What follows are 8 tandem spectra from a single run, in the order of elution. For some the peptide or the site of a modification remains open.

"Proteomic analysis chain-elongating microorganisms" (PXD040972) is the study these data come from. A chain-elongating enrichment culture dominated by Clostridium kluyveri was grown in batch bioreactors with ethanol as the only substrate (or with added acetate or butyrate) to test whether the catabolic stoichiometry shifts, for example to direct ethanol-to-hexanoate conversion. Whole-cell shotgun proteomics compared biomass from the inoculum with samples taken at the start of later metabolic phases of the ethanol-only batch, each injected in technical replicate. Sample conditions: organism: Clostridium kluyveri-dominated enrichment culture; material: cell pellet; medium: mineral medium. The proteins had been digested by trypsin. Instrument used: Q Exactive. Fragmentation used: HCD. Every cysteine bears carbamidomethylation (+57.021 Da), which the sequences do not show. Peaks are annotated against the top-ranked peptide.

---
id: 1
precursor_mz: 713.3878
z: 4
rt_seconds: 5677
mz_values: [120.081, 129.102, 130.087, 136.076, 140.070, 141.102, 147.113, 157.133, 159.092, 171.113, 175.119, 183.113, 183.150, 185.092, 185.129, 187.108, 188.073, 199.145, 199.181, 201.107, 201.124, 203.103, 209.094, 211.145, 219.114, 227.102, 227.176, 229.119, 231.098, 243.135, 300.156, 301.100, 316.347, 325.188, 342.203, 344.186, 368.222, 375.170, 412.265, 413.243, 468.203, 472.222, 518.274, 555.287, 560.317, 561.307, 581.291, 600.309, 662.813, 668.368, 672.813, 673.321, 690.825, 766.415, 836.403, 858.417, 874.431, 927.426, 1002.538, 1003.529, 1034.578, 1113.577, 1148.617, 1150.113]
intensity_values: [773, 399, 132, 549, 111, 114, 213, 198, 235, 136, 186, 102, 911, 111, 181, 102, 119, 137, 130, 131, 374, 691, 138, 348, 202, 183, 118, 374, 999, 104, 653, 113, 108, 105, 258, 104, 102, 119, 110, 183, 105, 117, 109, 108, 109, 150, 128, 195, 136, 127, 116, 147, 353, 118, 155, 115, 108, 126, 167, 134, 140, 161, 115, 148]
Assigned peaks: [(147.113, "y1"), (412.265, "y3"), (1002.538, "y8"), (1034.578, "y18++"), (1148.617, "y20++"), (231.098, "b2"), (344.186, "b3"), (129.102, "y1-H2O"), (130.087, "y1-NH3"), (1113.577, "y9-NH3"), (203.103, "a2"), (325.188, "int. PQV"), (375.170, "int. MDK"), (472.222, "int. PMDK"), (136.076, "imm(Y)")]
Assignment: TEIPIPMDKPQVGSILQYDVNVHKK at M+1 [0.90]

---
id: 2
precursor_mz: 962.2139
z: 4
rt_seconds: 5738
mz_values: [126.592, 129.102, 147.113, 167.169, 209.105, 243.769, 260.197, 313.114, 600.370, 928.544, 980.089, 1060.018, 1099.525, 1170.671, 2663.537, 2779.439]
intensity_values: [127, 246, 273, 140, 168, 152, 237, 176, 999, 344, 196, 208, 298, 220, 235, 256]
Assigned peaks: [(147.113, "y1"), (260.197, "y2"), (600.370, "y6"), (928.544, "y10"), (1170.671, "y12"), (1060.018, "y20++"), (1099.525, "b11"), (129.102, "y1-H2O"), (209.105, "int. HA")]
Assignment: DKHAFEGGSAVQQAEAVM(ox)ADEDNEKEIGASIPGSVIK at M+2 [0.55]

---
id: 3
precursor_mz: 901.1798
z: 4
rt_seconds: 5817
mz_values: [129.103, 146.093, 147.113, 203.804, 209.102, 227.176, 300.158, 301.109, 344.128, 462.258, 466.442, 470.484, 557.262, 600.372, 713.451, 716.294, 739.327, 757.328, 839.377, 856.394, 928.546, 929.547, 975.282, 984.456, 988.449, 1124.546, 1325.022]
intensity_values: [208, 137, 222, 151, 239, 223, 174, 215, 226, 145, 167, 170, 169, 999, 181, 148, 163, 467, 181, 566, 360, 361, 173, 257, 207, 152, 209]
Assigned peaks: [(147.113, "y1"), (600.372, "y6"), (713.451, "y7"), (928.546, "y10"), (209.102, "b2"), (757.328, "b8"), (856.394, "b9"), (984.456, "b10"), (129.103, "y1-H2O"), (300.158, "int. EAV"), (929.547, "y10 isotope")]
Assignment: HAFEGGSAVQQAEAVM(ox)ADEDN(deam)EKEIGASIPGSVIK [0.30] / HAFEGGSAVQQAEAVM(ox)ADEDNEKEIGASIPGSVIK at M+1 [0.15] / HAFEGGSAVQQ(deam)AEAVM(ox)ADEDNEKEIGASIPGSVIK [0.10]

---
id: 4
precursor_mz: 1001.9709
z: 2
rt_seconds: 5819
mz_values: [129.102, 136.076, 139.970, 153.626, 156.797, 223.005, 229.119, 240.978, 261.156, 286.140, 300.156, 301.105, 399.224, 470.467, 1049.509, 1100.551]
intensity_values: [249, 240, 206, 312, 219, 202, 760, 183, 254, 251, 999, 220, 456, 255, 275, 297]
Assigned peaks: [(261.156, "y2"), (1100.551, "y9"), (229.119, "b2"), (300.156, "b3"), (399.224, "b4"), (129.102, "y1-H2O"), (286.140, "int. DAV"), (136.076, "imm(Y)")]
Assignment: LDAVICDDPVAM(ox)YYVNK at M+1 [0.90]

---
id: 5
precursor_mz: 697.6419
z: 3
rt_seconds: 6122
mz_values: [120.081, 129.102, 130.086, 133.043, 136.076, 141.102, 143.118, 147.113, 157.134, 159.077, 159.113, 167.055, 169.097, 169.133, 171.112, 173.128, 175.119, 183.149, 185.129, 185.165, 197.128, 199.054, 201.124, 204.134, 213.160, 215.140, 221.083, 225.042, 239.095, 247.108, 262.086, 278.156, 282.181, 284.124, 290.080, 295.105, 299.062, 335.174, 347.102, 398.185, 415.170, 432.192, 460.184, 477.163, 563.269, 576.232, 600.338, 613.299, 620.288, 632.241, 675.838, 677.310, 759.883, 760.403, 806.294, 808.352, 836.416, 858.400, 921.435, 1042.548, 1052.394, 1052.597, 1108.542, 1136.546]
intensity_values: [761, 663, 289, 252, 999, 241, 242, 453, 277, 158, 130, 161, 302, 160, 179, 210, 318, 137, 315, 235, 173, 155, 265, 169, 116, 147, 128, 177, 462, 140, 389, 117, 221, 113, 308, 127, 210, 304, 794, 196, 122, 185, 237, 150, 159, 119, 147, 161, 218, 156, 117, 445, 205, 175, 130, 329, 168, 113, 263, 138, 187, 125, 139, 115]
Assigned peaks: [(147.113, "y1"), (204.134, "y2"), (335.174, "y3"), (563.269, "y5"), (620.288, "y6"), (677.310, "y7"), (808.352, "y8"), (921.435, "y9"), (806.294, "b8"), (129.102, "y1-H2O"), (130.086, "y1-NH3"), (1052.394, "b10-H2O"), (133.043, "a1"), (136.076, "imm(Y)")]
Assignment: CGGTTVDDYTVIMGGPMMGK at M+1 [0.90]

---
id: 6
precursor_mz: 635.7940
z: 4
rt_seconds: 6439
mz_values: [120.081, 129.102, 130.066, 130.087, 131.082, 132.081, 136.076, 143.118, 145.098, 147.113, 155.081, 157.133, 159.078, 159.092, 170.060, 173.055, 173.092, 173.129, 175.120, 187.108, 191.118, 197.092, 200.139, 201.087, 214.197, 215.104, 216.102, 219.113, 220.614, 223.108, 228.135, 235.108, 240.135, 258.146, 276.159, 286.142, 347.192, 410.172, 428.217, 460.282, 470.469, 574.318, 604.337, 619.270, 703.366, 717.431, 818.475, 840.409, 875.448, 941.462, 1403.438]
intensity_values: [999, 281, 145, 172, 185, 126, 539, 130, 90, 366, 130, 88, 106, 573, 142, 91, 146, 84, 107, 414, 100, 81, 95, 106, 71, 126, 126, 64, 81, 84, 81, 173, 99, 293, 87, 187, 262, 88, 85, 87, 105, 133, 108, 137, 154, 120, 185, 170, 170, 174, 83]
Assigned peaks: [(147.113, "y1"), (276.159, "y2"), (347.192, "y3"), (460.282, "y4"), (574.318, "y5"), (703.366, "y6"), (875.448, "y8"), (173.055, "b2"), (286.142, "b3"), (129.102, "y1-H2O"), (130.087, "y1-NH3"), (130.066, "y2-NH3++"), (258.146, "a3"), (145.098, "int. TA-CO"), (155.081, "int. TA-H2O"), (173.092, "int. TA"), (191.118, "int. AF-CO"), (200.139, "int. NI-CO"), (201.087, "int. EA"), (219.113, "int. AF"), (228.135, "int. NI"), (428.217, "int. AENI"), (120.081, "imm(F)"), (136.076, "imm(Y)"), (159.092, "imm(W)")]
Assignment: DGLWEAFNNYHM(ox)GITAENIAEK at M+1 [0.85]

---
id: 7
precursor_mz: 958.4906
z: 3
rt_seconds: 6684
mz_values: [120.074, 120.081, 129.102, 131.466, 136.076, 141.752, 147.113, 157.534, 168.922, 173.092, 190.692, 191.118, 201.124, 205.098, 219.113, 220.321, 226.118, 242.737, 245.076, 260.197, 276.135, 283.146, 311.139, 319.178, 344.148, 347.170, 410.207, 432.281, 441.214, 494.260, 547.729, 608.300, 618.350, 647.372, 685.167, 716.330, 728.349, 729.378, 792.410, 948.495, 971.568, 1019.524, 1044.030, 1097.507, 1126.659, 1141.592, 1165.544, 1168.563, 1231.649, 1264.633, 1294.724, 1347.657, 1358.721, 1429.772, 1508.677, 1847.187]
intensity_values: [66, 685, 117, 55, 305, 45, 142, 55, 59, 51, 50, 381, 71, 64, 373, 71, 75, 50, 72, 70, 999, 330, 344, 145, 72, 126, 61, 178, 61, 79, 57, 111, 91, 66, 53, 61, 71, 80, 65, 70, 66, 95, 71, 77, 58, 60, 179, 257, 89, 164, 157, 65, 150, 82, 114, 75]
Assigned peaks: [(147.113, "y1"), (260.197, "y2"), (432.281, "y4"), (618.350, "y6"), (1429.772, "y15"), (219.113, "b2"), (276.135, "b3"), (347.170, "b4"), (716.330, "b8"), (129.102, "y1-H2O"), (191.118, "a2"), (319.178, "a4"), (173.092, "int. TA"), (205.098, "int. FG"), (226.118, "int. GAP"), (120.081, "imm(F)")]
Assignment: AFGAPSGQAFGIMHAAPAGVGM(ox)IVADTALK at M+1 [0.90]

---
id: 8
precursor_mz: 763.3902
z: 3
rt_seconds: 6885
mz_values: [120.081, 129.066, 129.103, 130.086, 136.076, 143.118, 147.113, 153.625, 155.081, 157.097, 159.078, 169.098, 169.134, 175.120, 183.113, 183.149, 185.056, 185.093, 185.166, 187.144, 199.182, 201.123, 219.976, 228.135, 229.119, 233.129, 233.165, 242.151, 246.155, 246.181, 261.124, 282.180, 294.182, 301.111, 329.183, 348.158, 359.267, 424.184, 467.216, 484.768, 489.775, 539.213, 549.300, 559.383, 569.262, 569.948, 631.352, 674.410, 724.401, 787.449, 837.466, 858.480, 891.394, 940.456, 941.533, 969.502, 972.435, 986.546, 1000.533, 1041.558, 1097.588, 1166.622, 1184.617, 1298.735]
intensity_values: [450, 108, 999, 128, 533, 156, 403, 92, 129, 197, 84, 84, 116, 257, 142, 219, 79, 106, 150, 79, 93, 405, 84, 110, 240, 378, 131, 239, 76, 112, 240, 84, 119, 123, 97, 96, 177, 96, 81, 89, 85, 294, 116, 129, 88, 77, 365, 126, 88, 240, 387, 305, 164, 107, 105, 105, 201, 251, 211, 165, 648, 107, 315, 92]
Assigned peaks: [(147.113, "y1"), (246.181, "y2"), (359.267, "y3"), (559.383, "y5"), (674.410, "y6"), (837.466, "y7"), (1000.533, "y8"), (1097.588, "y9"), (549.300, "y9++"), (1184.617, "y10"), (229.119, "b2"), (891.394, "b10"), (129.103, "y1-H2O"), (130.086, "y1-NH3"), (1166.622, "y10-H2O"), (972.435, "b11-H2O"), (201.123, "a2"), (228.135, "int. GAV"), (329.183, "int. TGAV"), (348.158, "int. SPY"), (539.213, "int. PYYD"), (120.081, "imm(F)"), (136.076, "imm(Y)")]
Assignment: LDGGN(deam)GFTGAVISPYYDSLLVK at M+1 [0.90]